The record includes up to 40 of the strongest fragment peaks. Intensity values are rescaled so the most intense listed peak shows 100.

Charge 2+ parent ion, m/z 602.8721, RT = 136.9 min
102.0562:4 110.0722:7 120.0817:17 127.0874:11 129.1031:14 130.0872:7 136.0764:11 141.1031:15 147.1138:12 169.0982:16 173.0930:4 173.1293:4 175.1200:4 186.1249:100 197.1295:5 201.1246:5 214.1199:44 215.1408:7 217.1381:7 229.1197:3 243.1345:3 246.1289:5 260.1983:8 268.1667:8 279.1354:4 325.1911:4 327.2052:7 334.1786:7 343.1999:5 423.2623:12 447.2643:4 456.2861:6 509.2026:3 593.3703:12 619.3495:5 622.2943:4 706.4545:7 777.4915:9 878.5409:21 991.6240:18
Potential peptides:
  NVITAIGLYLK - 99%
Modified residues: none; Chemical formula: C57H97N13O15; Calculated mass: 1203.7227 Da; Precursor error: +5.8 ppm; Matched intensity: 69%; Bonds covered: 8 of 10; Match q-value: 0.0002; Measured neutral mass: 1203.730 Da
Annotated peaks:
102.0562 4 n/a
110.0722 7 n/a
120.0817 17 n/a
127.0874 11 n/a
129.1031 14 y1-H2O
130.0872 7 y1-NH3
136.0764 11 Y immonium
141.1031 15 n/a
147.1138 12 y1
169.0982 16 n/a
173.0930 4 int(TA)
173.1293 4 n/a
175.1200 4 n/a
186.1249 100 a2
197.1295 5 int(IT-H2O)
201.1246 5 n/a
214.1199 44 b2
215.1408 7 int(IT)
217.1381 7 n/a
229.1197 3 n/a
243.1345 3 n/a
246.1289 5 n/a
260.1983 8 y2
268.1667 8 n/a
279.1354 4 n/a
325.1911 4 n/a
327.2052 7 b3
334.1786 7 int(GLY)
343.1999 5 int(TAIG)
423.2623 12 y3
447.2643 4 int(IGLY)
456.2861 6 n/a
509.2026 3 n/a
593.3703 12 y5
619.3495 5 n/a
622.2943 4 n/a
706.4545 7 y6
777.4915 9 y7
878.5409 21 y8
991.6240 18 y9

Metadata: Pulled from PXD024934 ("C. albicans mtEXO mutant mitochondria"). Taxonomy: Candida albicans. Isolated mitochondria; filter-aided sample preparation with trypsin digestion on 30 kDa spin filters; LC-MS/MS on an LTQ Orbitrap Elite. Sample conditions: material: isolated mitochondria; extract: FASP trypsin digest. The proteins had been digested by trypsin. Fragmentation was carried out by HCD, with LTQ Orbitrap Elite as the instrument.